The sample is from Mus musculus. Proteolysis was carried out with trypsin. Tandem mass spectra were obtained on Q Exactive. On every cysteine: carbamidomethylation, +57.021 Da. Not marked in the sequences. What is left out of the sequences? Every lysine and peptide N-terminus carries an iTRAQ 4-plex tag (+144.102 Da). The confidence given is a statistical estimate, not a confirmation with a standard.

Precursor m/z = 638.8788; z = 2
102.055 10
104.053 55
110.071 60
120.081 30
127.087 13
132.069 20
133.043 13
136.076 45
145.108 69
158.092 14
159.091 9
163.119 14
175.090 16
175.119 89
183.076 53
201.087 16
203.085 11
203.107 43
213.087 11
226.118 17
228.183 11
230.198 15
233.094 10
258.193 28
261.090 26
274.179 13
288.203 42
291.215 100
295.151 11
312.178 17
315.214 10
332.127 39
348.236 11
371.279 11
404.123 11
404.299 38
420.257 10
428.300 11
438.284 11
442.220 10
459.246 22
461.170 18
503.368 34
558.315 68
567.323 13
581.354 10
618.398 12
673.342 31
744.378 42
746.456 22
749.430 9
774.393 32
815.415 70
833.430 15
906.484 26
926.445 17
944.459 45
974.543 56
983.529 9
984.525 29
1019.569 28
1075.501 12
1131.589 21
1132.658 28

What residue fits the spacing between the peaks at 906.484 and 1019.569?
It works out to 113.085, which fits leucine or isoleucine (L/I) (residue mass 113.084).

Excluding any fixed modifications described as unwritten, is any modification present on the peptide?
None.

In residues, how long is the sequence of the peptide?
Length: 9 residues.

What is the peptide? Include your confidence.
LLCGADVLK - 0.99

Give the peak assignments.
imm(C(cam)) 133.04
tag ion 145.11
a1 230.20
b1 258.19
y1 291.22
b2 371.28
int(CGAD) 404.12
y2 404.30
y3 503.37
y4 618.40
y6 746.46
b6 774.39
y7 906.48
y8 1019.57

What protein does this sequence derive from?
Nicotinamide/nicotinic acid mononucleotide adenylyltransferase 3 (Nmnat3, Q99JR6), residues 131 to 139.

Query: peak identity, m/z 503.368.
The peak at m/z 503.368 belongs to y3, i.e. the last 3 residues (VLK), charge 1+.